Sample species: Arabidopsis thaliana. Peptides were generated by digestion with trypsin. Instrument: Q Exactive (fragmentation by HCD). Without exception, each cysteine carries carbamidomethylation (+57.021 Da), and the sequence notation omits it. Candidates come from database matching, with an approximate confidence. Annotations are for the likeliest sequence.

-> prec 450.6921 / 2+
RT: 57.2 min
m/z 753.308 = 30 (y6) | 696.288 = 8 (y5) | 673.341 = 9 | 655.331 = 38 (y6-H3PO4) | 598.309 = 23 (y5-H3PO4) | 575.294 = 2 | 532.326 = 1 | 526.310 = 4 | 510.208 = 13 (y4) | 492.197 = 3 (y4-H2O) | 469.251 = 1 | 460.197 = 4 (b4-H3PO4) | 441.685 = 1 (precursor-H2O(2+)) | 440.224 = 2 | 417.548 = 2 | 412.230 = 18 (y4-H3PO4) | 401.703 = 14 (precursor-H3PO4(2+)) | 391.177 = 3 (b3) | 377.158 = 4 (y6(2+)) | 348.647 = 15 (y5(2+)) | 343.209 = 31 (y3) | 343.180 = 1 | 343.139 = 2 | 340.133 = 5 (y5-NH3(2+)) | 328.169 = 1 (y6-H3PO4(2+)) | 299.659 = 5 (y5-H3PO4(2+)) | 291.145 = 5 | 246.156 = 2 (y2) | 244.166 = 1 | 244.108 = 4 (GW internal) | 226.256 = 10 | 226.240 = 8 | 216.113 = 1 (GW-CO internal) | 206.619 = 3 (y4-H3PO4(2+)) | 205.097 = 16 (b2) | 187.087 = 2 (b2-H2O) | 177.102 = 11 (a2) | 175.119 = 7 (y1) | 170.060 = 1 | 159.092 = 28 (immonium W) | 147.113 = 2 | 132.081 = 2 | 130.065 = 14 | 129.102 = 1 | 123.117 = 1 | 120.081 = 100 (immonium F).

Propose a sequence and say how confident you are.
1) FGWS[+79.9663]PAR - 99%